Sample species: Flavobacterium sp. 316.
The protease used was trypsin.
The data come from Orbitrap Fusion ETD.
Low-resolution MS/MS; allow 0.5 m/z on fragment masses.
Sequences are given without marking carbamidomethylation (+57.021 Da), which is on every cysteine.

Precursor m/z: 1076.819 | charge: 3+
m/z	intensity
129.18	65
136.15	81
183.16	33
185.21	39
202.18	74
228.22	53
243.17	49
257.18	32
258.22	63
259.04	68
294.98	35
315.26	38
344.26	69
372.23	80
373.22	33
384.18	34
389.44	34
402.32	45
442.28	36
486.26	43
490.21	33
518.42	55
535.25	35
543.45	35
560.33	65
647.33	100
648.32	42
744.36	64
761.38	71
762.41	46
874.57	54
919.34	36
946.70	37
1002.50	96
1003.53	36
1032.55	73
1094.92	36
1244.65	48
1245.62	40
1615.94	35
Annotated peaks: [(647.33, "y6"), (1002.50, "y10"), (136.15, "immonium Y"), (372.23, "b4"), (202.18, "b2"), (761.38, "y7"), (259.04, "b3"), (560.33, "y5"), (129.18, "y1-H2O"), (874.57, "y8"), (1244.65, "y12"), (648.32, "y6 isotope"), (1245.62, "y12 isotope"), (1003.53, "y10 isotope"), (535.25, "b5"), (389.44, "y3"), (257.18, "y2-H2O")]
Top candidate: NSGLYMDVWNSSMSNGAGINQGALNSGNNQK (highly likely)
Formula: C132H206N42O49S2; Monoisotopic mass: 3227.4360 Da; Explained intensity: 50%; Backbone bonds with an ion: 11 of 30